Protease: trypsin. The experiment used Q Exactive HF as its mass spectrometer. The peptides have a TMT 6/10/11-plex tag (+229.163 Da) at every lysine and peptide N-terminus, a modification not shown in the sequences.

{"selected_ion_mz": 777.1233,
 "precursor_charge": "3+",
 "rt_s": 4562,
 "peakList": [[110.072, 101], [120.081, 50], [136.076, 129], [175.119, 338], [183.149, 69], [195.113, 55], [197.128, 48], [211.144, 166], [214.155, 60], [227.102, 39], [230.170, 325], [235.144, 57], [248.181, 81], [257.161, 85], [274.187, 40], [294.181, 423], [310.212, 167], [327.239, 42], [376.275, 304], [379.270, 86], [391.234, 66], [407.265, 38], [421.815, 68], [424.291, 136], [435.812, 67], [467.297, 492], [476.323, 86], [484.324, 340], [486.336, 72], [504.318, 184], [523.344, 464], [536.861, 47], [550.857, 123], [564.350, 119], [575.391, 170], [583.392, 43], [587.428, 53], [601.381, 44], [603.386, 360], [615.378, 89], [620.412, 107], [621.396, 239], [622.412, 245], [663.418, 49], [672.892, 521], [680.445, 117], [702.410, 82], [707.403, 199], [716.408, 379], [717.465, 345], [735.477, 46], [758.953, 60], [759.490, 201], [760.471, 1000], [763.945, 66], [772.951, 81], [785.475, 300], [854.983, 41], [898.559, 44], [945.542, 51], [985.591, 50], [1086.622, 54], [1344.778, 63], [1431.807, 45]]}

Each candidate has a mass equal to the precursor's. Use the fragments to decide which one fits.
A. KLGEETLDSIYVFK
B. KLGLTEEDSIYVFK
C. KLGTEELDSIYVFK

B; KLGLTEEDSIYVFK. Ion types: b and y; matched: 14 for A, 17 for B and 14 for C.

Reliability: 99%
Peak assignments:
120.081,imm(F)
136.076,imm(Y)
230.170,intact tag
376.275,y1
379.270,b3++
435.812,b4++
486.336,b5++
523.344,y2
550.857,b6++
587.428,b1
615.378,b7++
622.412,y3
672.892,b8++
707.403,b9-H2O++
716.408,b9++
763.945,b10-H2O++
772.951,b10++
785.475,y4
898.559,y5
985.591,y6
1344.778,b8
1431.807,b9